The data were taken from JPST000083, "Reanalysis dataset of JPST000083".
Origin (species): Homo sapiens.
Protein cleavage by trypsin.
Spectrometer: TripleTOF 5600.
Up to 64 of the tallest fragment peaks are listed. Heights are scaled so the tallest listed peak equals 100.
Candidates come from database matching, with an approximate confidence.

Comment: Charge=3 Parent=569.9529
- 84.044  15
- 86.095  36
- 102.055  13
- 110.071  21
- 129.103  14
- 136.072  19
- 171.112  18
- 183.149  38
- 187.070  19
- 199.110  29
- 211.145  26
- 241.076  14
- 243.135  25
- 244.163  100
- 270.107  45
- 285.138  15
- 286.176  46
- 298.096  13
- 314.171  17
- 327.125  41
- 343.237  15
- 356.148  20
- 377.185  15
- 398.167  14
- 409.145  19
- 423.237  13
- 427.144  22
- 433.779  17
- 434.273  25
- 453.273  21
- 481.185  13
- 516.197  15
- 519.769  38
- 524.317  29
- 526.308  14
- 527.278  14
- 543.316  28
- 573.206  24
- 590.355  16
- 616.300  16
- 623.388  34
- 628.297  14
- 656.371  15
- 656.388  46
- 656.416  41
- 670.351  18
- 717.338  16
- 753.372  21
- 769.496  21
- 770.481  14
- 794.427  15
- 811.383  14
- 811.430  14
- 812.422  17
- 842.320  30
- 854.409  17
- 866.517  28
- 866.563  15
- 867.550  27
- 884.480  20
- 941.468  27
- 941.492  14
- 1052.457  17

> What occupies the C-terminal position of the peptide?
K, that is, lysine.

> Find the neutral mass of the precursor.
Taking the proton mass 1.00728 off the m/z and then multiplying by 3 gives 1706.837 Da.

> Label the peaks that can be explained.
84.044 immonium E-H2O; 86.095 immonium L/I; 102.055 a1; 129.103 y1-H2O; 187.070 b2; 244.163 y2; 270.107 int(PGD); 314.171 int(LEA); 343.237 y3; 427.144 b4-H2O; 433.779 y8 2+; 453.273 int(PLLE); 516.197 b5; 543.316 y5; 573.206 b6; 656.388 y6; 769.496 y7; 842.320 b9; 1052.457 b11

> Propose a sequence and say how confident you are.
#1 EGEEAGPGDPLLEAVPK	0.99

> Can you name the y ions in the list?
y2, y3, y5, y6, y7 and y8.

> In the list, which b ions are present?
b2, b5, b6, b9 and b11.

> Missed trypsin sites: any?
No missed cleavages.

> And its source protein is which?
Hsp90 co-chaperone Cdc37 (CDC37, Q16543), residues 353 to 369.